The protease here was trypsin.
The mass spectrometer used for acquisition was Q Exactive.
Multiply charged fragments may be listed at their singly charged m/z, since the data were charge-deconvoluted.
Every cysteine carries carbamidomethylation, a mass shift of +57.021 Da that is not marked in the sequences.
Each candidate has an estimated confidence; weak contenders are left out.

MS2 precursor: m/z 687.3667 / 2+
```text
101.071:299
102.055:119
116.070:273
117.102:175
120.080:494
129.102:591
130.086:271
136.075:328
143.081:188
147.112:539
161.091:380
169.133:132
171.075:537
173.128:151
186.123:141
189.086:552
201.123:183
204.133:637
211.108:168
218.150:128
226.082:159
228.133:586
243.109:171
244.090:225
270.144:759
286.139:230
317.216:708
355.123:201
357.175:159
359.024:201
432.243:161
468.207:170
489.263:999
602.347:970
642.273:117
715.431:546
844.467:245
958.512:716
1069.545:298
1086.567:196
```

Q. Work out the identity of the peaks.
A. 101.071 is immonium Q; 102.055 is immonium E; 129.102 is y1-H2O; 130.086 is y1-NH3; 147.112 is y1; 161.091 is a2; 171.075 is b2-H2O; 173.128 is int(TV-CO); 186.123 is y2-H2O; 189.086 is b2; 201.123 is int(TV); 204.133 is y2; 226.082 is int(NE-H2O); 228.133 is int(VQ); 243.109 is int(QN); 244.090 is int(NE); 270.144 is b3-H2O; 286.139 is int(LGD); 317.216 is y3; 357.175 is int(NEI); 432.243 is y4; 489.263 is y5; 602.347 is y6; 642.273 is b6-NH3; 715.431 is y7; 844.467 is y8; 958.512 is y9; 1069.545 is y10-NH3; 1086.567 is y10

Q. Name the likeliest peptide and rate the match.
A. STVQNEILGDLGK, 0.99

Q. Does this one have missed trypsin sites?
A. Zero.

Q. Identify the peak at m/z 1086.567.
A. The annotation at m/z 1086.567 is y10, which stands for the last 10 residues (QNEILGDLGK), charge 1+.